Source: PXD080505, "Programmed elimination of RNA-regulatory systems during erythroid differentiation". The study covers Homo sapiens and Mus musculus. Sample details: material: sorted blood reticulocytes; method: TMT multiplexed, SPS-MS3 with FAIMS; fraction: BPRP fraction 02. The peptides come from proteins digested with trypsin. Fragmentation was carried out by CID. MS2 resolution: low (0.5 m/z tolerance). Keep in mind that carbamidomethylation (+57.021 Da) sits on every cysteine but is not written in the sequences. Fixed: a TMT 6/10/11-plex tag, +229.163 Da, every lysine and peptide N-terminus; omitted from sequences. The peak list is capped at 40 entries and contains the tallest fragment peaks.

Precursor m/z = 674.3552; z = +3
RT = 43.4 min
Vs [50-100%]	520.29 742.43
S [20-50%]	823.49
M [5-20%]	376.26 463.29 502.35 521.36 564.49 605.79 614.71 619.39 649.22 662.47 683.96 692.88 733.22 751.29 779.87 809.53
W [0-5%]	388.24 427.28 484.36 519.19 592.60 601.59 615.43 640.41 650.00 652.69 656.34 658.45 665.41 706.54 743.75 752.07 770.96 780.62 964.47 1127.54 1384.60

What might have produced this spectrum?
YVLDDEYTSSVGSK - secure, 99%

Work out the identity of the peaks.
376.26 is y1, 463.29 is y2, 502.35 is y3-H2O, 520.29 is y3, 521.36 is y3 isotope, 564.49 is b7++, 605.79 is b8-H2O++, 614.71 is b8++, 619.39 is y4, 649.22 is b9-H2O++, 658.45 is b9++, 692.88 is b10-H2O++, 706.54 is y5, 742.43 is b11-H2O++, 751.29 is b11++, 770.96 is b12-H2O++, 779.87 is b12++, 823.49 is b13++, 964.47 is b6, 1127.54 is b7, 1384.60 is b10-H2O

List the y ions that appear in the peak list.
y1, y2, y3, y4 and y5.

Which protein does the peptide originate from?
Tyrosine-protein kinase BTK (BTK, Q06187, Homo sapiens), residues 545 to 558 (not unique: other genes encoding it, 1).

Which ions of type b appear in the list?
b6, b7, b8, b9, b11, b12 and b13.